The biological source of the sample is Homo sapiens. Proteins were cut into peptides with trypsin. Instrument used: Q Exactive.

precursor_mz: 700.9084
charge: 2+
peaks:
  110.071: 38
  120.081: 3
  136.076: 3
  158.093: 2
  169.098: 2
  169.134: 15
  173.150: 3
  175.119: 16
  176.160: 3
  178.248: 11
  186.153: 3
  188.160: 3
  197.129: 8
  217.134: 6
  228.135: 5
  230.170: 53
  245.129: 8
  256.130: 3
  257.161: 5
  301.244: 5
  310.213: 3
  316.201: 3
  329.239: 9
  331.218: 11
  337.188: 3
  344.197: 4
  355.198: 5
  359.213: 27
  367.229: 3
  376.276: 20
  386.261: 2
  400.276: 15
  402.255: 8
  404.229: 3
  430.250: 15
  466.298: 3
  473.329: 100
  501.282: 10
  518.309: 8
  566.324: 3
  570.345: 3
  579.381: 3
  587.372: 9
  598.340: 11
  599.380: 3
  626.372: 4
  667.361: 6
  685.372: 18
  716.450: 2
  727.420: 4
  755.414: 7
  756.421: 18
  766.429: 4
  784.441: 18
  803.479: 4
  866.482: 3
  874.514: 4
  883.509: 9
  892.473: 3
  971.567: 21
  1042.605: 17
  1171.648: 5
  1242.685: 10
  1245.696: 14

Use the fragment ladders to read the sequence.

A neutral mass of 1399.802 Da follows from the precursor at m/z 700.9084 with charge 2+.

y ladder, read from the C-terminal end, beginning with water plus a proton (19.018):
y1 175.119: +156.101 = R
y 518.309: +343.190 = a stretch that the mass alone does not identify
y 716.450: +198.141 = perhaps V + V
y 803.479: +87.029 = S
y 874.514: +71.035 = A
y 971.567: +97.053 = P
y 1042.605: +71.038 = A
Delta mass, final y ion to intact peptide (MH+): 358.20 = E with the terminal +229.16

b-ion ladder, read starting at the N-terminus, from a single proton (1.007):
b1 359.213: +358.206 = E with the terminal +229.16
b2 430.250: +71.037 = A
b4 598.340: +168.090 = a gap, perhaps A + P
b5 685.372: +87.032 = S
b6 784.441: +99.069 = V
b7 883.509: +99.068 = V

These steps get as far as [TMT6plex]-EAPASVV{343.190}R, leaving the gaps open.

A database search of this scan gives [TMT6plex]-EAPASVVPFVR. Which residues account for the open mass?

PFV accounts for the 343.190 gap (calc. 343.190).
Its calculated mass is 1399.803 Da, and the precursor gives 1399.802.

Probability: 99%
Assignments: 120.08 immonium F; 158.09 y1-NH3; 175.12 y1; 230.17 cleaved tag; 256.13 internal-PAS; 257.16 y2-NH3; 331.22 a1; 344.20 internal-VPF; 355.20 internal-PASV; 359.21 b1; 402.26 a2; 404.23 y3-NH3; 430.25 b2; 501.28 y4-NH3; 518.31 y4; 570.35 a4; 598.34 b4; 667.36 b5-H2O; 685.37 b5; 716.45 y6; 766.43 b6-H2O; 784.44 b6; 803.48 y7; 874.51 y8; 883.51 b7; 971.57 y9; 1042.61 y10